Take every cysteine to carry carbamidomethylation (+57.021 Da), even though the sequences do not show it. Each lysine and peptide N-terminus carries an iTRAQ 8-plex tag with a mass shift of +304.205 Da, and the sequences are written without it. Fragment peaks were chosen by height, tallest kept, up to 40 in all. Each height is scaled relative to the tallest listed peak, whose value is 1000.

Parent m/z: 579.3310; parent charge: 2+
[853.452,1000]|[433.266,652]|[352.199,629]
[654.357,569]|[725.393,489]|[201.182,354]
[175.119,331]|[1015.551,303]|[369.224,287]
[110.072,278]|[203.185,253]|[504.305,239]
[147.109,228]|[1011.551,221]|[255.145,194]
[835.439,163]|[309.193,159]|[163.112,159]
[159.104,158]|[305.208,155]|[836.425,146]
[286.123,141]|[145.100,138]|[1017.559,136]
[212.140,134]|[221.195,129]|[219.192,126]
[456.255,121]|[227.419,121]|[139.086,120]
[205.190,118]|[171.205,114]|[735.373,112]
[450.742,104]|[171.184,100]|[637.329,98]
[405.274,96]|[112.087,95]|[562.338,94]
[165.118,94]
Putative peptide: QAPTSPPR
Posterior probability: 95%
Molecular formula: C43[13C]7H84N15[15N]O15
Mass error: -2.8 ppm
Explained intensity: 41%
Backbone bonds with an ion: 5 of 7
Measured neutral mass: 1156.647 Da
Peak annotations:
[853.452,1000] (?)|[433.266,652] (b1)|[352.199,629] (y3-NH3)
[654.357,569] (y6)|[725.393,489] (y7)|[201.182,354] (?)
[175.119,331] (y1)|[1015.551,303] (?)|[369.224,287] (y3)
[110.072,278] (?)|[203.185,253] (?)|[504.305,239] (b2)
[147.109,228] (?)|[1011.551,221] (?)|[255.145,194] (y2-NH3)
[835.439,163] (?)|[309.193,159] (?)|[163.112,159] (?)
[159.104,158] (?)|[305.208,155] (?)|[836.425,146] (?)
[286.123,141] (?)|[145.100,138] (?)|[1017.559,136] (?)
[212.140,134] (?)|[221.195,129] (?)|[219.192,126] (?)
[456.255,121] (y4)|[227.419,121] (?)|[139.086,120] (?)
[205.190,118] (?)|[171.205,114] (?)|[735.373,112] (?)
[450.742,104] (?)|[171.184,100] (?)|[637.329,98] (y6-NH3)
[405.274,96] (a1)|[112.087,95] (imm R-NH3)|[562.338,94] (?)
[165.118,94] (?)

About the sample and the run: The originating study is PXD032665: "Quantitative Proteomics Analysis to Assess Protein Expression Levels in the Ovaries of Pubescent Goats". Species: Capra hircus. Proteins were proteolysed with trypsin. The data come from Q Exactive HF.